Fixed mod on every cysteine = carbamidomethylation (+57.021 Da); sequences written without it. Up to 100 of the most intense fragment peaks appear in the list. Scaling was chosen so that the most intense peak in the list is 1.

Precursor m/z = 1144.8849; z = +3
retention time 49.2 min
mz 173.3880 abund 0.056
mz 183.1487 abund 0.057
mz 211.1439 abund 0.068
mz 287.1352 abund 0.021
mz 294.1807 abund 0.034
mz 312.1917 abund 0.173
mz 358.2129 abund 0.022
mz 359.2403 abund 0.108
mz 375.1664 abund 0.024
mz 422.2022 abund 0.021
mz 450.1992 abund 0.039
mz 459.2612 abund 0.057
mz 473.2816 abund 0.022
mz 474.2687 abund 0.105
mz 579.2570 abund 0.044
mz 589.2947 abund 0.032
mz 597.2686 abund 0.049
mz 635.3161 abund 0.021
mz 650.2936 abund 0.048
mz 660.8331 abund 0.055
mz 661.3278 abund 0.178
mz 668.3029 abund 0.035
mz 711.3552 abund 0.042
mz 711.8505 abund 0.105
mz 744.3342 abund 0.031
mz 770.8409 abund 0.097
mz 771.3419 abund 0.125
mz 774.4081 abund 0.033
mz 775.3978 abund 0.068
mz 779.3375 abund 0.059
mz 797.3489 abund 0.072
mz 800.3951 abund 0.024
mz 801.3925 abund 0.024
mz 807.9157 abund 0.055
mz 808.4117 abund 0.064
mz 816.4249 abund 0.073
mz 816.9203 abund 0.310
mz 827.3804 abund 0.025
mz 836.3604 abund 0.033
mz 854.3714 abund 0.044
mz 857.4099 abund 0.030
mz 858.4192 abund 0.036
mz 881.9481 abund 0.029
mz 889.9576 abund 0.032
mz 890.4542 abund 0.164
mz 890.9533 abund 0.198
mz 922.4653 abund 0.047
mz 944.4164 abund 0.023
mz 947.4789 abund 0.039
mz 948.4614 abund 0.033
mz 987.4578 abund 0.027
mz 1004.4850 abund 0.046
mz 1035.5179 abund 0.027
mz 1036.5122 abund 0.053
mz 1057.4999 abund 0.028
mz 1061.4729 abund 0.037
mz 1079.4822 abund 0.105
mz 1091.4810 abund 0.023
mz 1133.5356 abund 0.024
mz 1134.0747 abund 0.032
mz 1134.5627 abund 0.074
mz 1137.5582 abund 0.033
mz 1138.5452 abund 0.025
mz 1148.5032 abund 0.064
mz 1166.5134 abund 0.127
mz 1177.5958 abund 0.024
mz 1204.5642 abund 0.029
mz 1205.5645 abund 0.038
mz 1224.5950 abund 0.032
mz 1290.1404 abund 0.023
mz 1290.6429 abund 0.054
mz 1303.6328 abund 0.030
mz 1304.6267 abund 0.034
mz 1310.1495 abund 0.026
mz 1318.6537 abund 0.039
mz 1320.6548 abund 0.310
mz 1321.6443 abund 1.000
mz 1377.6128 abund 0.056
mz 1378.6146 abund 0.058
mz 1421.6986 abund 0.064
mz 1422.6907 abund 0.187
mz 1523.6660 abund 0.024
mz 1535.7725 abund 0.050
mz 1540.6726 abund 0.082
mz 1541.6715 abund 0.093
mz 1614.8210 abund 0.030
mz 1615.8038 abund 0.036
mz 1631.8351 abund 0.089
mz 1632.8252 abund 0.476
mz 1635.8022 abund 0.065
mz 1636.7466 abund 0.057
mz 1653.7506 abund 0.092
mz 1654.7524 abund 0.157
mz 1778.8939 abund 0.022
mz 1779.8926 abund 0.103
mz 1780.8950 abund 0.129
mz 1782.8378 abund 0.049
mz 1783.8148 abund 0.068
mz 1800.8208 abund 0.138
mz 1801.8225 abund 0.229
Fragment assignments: y3+ at 359.24 | y4+ at 474.27 | y5+ at 589.29 | y7+ at 775.40 | y8+ at 922.47 | y9+ at 1036.51 | y10+ at 1137.56 | y11+ at 1224.60 | y12+ at 1321.64 | y12++ at 661.33 | y13+ at 1422.69 | y13++ at 711.85 | y14+ at 1535.77 | y15+ at 1632.83 | y15++ at 816.92 | y16+ at 1779.89 | y16++ at 890.45 | y20++ at 1134.07 | y21++ at 1177.60 | y24++ at 1290.14 | y25++ at 1318.65 | b4+ at 287.14 | b5+ at 450.20 | b6+ at 597.27 | b7+ at 668.30 | b8+ at 797.35 | b9+ at 854.37 | b12+ at 1079.48 | b13+ at 1166.51 | b15+ at 1377.61 | b16+ at 1540.67 | b17+ at 1653.75 | b18+ at 1800.82 | y12-H2O+ at 1303.63 | y12-NH3+ at 1304.63 | y15-H2O+ at 1614.82 | y15-NH3+ at 1615.80 | y15-H2O++ at 807.92 | y15-NH3++ at 808.41 | y16-NH3++ at 881.95 | y25-NH3++ at 1310.15 | b6-H2O+ at 579.26 | b7-H2O+ at 650.29 | b8-H2O+ at 779.34 | b9-H2O+ at 836.36 | b12-H2O+ at 1061.47 | b13-H2O+ at 1148.50 | b17-NH3+ at 1636.75 | b18-NH3+ at 1783.81 | a5+ at 422.20 | internal PL-CO at 183.15 | internal PL at 211.14 | internal PLT-H2O at 294.18 | internal PLT at 312.19 | internal IFP at 358.21 | internal PNY at 375.17 | internal FPLT at 459.26 | internal PNYIF at 635.32 | y16++ M+1 at 890.95 | y24++ M+1 at 1290.64 | b15+ M+1 at 1378.61 | b16+ M+1 at 1541.67 | b17+ M+1 at 1654.75 | y16+ M+1 at 1780.90 | b18+ M+1 at 1801.82
First choice: GGTAYFAEGPGASPNYIFPLTPSTNFSVDN(deam)LAR (confident, 98%)
Theoretical neutral mass: 3431.6310 Da
Precursor mass error: +0.5 ppm
Matched intensity: 78%
Cleavages seen: 23 of 32
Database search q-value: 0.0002
Protein's organism: Ferrimicrobium acidiphilum
Neutral mass: 3431.633 Da
Residues the ladder does not order: G1-A4, P10-A12, P14-N15, S27-V28, L31-R33

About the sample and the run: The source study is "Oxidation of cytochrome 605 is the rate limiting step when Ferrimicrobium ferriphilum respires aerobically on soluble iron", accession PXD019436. The sample was sourced from Ferrimicrobium acidiphilum DSM 19497. Conditions of this sample: run type: fraction series; strain: DSM 19497; material: cells; fraction: basic reverse phase fraction 02. Digested with trypsin. Measured on Orbitrap Fusion (HCD).